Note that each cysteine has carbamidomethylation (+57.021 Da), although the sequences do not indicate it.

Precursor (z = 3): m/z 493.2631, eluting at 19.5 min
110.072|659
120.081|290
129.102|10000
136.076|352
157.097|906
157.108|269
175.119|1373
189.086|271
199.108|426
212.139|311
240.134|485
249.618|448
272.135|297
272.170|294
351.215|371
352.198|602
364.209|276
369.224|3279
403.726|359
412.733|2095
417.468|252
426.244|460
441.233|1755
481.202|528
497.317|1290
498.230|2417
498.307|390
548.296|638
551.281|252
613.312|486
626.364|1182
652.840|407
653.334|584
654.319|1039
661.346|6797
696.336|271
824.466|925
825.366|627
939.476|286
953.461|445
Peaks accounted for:
129.102: a_2
157.097: b_2
157.108: y_1-18
175.119: y_1
199.108: internal-PT
272.135: internal-RD
272.170: y_2
351.215: y_3-18
352.198: y_3-17
364.209: y_6^2
369.224: y_3
403.726: y_7-18^2
412.733: y_7^2
441.233: y_11^3
497.317: y_4
498.230: internal-PERD
548.296: y_9^2
626.364: y_5
652.840: y_11-17^2
654.319: b_6
661.346: y_11^2
824.466: y_7
939.476: y_8
Assignment: GVPERDPTEKPPR
Match probability: 99%
Also possible: none
Chemical formula: C63H104N20O21 | Monoisotopic mass: 1476.7685 Da | Precursor error: -0.7 ppm | Cleavages seen: 10 of 12

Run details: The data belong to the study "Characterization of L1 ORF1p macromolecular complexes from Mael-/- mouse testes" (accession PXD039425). The biological source of the sample is Mus musculus. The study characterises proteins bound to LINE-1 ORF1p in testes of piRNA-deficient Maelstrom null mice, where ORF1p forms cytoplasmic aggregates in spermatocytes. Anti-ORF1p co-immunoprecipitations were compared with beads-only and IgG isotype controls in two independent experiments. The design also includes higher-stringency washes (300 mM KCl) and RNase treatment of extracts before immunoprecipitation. The digesting enzyme was trypsin. Fragmentation by HCD; spectra measured on Q Exactive.